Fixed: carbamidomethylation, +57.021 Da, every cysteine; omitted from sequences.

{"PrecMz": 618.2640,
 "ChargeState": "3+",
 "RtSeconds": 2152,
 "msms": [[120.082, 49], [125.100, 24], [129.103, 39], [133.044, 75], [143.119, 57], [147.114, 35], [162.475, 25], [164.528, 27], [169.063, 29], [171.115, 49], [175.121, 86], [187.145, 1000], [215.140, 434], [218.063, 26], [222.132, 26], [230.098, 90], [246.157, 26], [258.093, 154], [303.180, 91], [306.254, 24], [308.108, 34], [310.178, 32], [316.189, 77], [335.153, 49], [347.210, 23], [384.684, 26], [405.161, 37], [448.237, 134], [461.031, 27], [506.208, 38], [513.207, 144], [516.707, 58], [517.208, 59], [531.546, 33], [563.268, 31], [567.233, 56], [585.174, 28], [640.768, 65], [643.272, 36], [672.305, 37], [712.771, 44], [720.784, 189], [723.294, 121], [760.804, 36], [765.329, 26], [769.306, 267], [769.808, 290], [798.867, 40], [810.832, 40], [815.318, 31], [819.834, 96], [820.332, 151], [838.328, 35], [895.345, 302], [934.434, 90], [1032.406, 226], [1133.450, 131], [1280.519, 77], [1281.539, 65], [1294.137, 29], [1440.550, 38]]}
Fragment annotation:
* 175.121 = y1 +R
* 335.153 = y2 +C
* 448.237 = y3 +L
* 563.268 = y4 +D
* 723.294 = y5 +C
* 838.328 = y6 +D
* 895.345 = y7 +G
* 1032.406 = y8 +H
* 516.707 = y8(2+)
* 1133.450 = y9 +T
* 567.233 = y9(2+)
* 1280.519 = y10 +F
* 640.768 = y10(2+)
* 1440.550 = y11 +C
* 720.784 = y11(2+)
* 769.306 = y12(2+) +P
* 513.207 = y12(3+)
* 819.834 = y13(2+) +T
* 215.140 = b2 +TL
* 316.189 = b3 +T
* 760.804 = y12-17(2+)
* 810.832 = y13-18(2+)
* 187.145 = a2
* 230.098 = int(PC-28)
* 258.093 = int(PC)
* 308.108 = int(CF)
* 405.161 = int(PCF)
* 506.208 = int(TPCF)
* 643.272 = int(PCFTH)
* 120.082 = Imm-F
* 133.044 = Imm-C(cam)
* 517.208 = y8(2+)+i
* 769.808 = y12(2+)+i
* 820.332 = y13(2+)+i
Peptide: TLTPCFTHGDCDLCR - 0.99
Molecular formula: C75H117N23O26S3 | Calculated monoisotopic mass: 1851.7702 Da | Precursor error: -0.0 ppm | Matched intensity: 82% | Cleavages seen: 13 of 14 | Precursor neutral mass: 1851.770 Da | Residues the ladder does not order: T1-L2

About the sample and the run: Proteins were proteolysed with trypsin. Acquisition: HCD on Orbitrap Exploris 480.